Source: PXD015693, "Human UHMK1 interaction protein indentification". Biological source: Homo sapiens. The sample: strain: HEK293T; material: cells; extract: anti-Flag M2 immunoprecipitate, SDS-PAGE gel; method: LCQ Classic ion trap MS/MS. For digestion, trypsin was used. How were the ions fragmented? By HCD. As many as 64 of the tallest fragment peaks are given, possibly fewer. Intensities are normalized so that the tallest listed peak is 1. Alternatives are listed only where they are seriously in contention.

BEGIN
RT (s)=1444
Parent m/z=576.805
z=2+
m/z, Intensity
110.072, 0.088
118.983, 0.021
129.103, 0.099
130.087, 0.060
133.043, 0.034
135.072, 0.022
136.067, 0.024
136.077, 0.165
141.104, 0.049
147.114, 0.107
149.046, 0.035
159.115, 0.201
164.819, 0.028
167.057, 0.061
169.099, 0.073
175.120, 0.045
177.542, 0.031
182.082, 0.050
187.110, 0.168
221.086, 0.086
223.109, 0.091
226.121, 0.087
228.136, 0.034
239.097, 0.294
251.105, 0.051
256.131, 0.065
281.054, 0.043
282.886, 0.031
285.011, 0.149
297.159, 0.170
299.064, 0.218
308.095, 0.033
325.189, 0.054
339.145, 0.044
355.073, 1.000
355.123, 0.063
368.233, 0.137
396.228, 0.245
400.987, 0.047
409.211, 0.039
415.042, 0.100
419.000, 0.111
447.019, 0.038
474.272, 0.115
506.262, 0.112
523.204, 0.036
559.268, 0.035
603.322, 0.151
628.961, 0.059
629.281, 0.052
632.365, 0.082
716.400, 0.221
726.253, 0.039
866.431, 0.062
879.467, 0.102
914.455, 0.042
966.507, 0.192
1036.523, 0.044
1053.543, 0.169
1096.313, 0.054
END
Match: VSSYLEGQAAK, probability 0.99
Mods: none
Elemental formula: C50H81N13O18
Share of listed intensity explained: 31%
Cleavages seen: 7 of 10
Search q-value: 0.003
Protein: Pro-glucagon (GCG, P01275)
Organism: Homo sapiens
Measured neutral mass: 1151.595 Da
Termini: one end was not made by the enzyme
Fragment annotation: y7 at 716.400, a2 at 159.115, y9 at 966.507, y10 at 1053.543, b2 at 187.110, imm(Y) at 136.077, y6 at 603.322, y5 at 474.272, y1 at 147.114, y8 at 879.467, y1-H2O at 129.103, b2-H2O at 169.099, b3-H2O at 256.131, y1-NH3 at 130.087, y10-NH3 at 1036.523